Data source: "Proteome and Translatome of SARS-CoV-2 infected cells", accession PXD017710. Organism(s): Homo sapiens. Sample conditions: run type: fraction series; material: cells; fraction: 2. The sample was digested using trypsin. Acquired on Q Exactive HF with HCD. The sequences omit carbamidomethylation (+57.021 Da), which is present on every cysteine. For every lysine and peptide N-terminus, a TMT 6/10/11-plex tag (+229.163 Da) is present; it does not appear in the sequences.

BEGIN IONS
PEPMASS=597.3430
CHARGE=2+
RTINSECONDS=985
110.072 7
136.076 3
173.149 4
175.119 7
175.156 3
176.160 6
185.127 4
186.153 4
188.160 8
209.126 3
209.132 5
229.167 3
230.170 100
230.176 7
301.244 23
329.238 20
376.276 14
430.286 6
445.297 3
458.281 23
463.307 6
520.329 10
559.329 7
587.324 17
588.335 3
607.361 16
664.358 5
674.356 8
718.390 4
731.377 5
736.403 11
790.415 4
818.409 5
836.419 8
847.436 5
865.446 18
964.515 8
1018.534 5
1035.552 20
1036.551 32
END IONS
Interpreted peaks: 376.28 y1; 463.31 y2; 520.33 y3; 607.36 y4; 736.40 y5; 865.45 y6; 329.24 b1; 458.28 b2; 587.32 b3; 674.36 b4; 731.38 b5; 818.41 b6; 445.30 y2-H2O; 718.39 y5-H2O; 847.44 y6-H2O; 301.24 a1; 430.29 a2; 559.33 a3; 790.42 a6; 588.34 precursor-H2O++; 230.17 cleaved tag
Top candidate: VEESGSK, firm, 99%
Mods: only the fixed ones
Precursor mass error: +0.8 ppm
Bonds covered: 6 of 6
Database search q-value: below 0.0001
Source protein: Pre-B-cell leukemia transcription factor-interacting protein 1 (PBXIP1, Q96AQ6)
Species: Homo sapiens
Neutral mass: 1192.671 Da